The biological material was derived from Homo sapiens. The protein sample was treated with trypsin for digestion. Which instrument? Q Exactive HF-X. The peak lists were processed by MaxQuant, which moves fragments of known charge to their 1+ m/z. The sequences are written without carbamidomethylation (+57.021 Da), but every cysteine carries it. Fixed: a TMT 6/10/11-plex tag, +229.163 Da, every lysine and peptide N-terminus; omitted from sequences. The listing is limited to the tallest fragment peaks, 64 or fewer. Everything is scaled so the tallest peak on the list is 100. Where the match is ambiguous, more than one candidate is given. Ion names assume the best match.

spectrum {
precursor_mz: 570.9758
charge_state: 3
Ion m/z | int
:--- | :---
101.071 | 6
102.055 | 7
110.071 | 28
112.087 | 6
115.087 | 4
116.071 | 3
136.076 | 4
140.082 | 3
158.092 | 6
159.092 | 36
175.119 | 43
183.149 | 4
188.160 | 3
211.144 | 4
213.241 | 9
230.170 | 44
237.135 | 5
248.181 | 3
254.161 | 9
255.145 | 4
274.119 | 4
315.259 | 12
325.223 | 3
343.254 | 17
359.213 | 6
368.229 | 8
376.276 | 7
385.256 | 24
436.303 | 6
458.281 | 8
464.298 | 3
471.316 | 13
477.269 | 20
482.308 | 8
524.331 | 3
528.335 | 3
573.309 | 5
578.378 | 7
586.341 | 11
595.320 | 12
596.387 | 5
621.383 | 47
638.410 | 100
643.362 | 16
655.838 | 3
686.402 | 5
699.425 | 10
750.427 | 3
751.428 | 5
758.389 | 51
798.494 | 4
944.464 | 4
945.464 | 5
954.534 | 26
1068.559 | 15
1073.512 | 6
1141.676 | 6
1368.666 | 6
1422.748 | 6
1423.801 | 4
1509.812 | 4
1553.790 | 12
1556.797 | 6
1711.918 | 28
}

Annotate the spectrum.
* 175.119 = y1 +R
* 385.256 = y3 +PL
* 638.410 = y5 +PR
* 477.269 = y7²⁺ +WE
* 1068.559 = y8 +D
* 1368.666 = y11 +QGD
* 343.254 = b1 +I
* 471.316 = b2 +Q
* 528.335 = b3 +G
* 643.362 = b4 +D
* 758.389 = b5 +D
* 944.464 = b6 +W
* 1073.512 = b7 +E
* 158.092 = y1-NH3
* 368.229 = y3-NH3
* 524.331 = y4-NH3
* 621.383 = y5-NH3
* 750.427 = y6-NH3
* 315.259 = a1
* 183.149 = PL-CO internal
* 211.144 = PL internal
* 254.161 = PR internal
* 464.298 = PRPL internal
* 101.071 = Imm-Q
* 102.055 = Imm-E
* 112.087 = Imm-R-NH3
* 159.092 = Imm-W
* 230.170 = tag ion

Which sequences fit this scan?
IQGDDWEPRPLR (0.99)

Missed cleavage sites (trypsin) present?
There are none.

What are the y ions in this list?
y1, y3, y5, y7, y8 and y11.

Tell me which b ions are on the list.
b1, b2, b3, b4, b5, b6 and b7.